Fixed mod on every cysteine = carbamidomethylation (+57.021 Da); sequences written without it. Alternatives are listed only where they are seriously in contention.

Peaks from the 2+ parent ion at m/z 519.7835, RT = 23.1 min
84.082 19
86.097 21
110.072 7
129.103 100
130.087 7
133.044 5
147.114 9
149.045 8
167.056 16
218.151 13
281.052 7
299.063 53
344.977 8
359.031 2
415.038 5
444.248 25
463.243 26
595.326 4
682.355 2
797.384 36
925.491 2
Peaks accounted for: y1-H2O = 129.103 | y7 = 797.384 | y8++ = 463.243 | y4 = 444.248 | imm. L/I = 86.097 | imm. K-NH3 = 84.082 | y2 = 218.151 | y1 = 147.114 | imm. H = 110.072 | y1-NH3 = 130.087 | b5 = 595.326 | y6 = 682.355
Sequence: IKDTHPEAK
Probability: 0.99
Molecular formula: C45H75N13O15
Error: +1.8 ppm
Matched intensity: 72%
Bond coverage: 6 of 8
Source protein: Transcription termination/antitermination protein NusA (nusA, Q88DV6)
Position in protein: 82-90
Order not fixed by the main ion series: T4-H5, P6-E7

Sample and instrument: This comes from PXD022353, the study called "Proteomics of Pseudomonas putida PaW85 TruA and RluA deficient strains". The sample was sourced from Pseudomonas putida KT2440. Conditions of this sample: strain: PaW85 (KT2440 isogenic); material: whole cells; genotype: wild type; medium: M9 glucose + casamino acids; time: mid-log phase. Enzyme used for proteolysis: trypsin. Recorded on LTQ Orbitrap XL.